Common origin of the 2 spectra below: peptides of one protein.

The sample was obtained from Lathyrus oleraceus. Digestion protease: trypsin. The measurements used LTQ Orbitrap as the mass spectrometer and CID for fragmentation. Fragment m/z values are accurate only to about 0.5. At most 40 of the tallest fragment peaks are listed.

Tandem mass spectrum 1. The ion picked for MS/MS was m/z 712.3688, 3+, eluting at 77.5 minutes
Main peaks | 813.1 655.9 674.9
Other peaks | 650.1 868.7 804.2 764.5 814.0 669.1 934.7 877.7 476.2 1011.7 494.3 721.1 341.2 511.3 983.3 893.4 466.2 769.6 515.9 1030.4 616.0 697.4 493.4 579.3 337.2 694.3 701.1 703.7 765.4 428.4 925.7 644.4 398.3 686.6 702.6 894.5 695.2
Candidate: IGPNEPSPLSIHENAYGLAR
Confidence: very high
Fragment ions: 341.2 (y_3-H2O) | 494.3 (b_5-NH3) | 511.3 (b_5) | 515.9 (y_9++) | 579.3 (y_5) | 616.0 (y_11++) | 650.1 (y_6) | 655.9 (y_18+++) | 674.9 (y_19+++) | 721.1 (y_13++) | 804.2 (y_15-H2O++ or y_15-NH3++) | 813.1 (y_15++) | 868.7 (y_16-H2O++) | 877.7 (y_16++) | 893.4 (y_8) | 894.5 (y_8 M+1) | 934.7 (y_17++) | 983.3 (y_18++) | 1011.7 (y_19++) | 1030.4 (y_9)

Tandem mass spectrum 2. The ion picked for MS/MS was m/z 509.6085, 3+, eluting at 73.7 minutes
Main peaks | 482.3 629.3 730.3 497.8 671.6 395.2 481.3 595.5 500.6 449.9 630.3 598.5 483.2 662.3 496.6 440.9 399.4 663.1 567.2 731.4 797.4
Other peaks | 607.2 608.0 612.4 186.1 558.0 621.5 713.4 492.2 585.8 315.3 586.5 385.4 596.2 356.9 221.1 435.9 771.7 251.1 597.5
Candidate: GKKPWSLTFSYGR
Confidence: very high
Fragment ions: 186.1 (b_2) | 315.3 (y_5++) | 395.2 (y_3) | 399.4 (b_7++) | 440.9 (b_8-H2O++) | 449.9 (b_8++) | 482.3 (y_4) | 483.2 (y_4 M+1) | 558.0 (b_10-H2O++) | 567.2 (b_10++) | 598.5 (y_10-H2O++) | 607.2 (y_10++) | 629.3 (y_5) | 630.3 (y_5 M+1) | 671.6 (y_11++) | 730.3 (y_6) | 731.4 (y_6 M+1) | 797.4 (b_7)

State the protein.
Fructose-bisphosphate aldolase (KIW84_062169, A0A9D4W6D8, Pisum sativum).

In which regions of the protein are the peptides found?
IGPNEPSPLSIHENAYGLAR (185-204), GKKPWSLTFSYGR (322-334).

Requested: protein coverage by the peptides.
The peptides include 33 of the 394 residues of the protein (8%).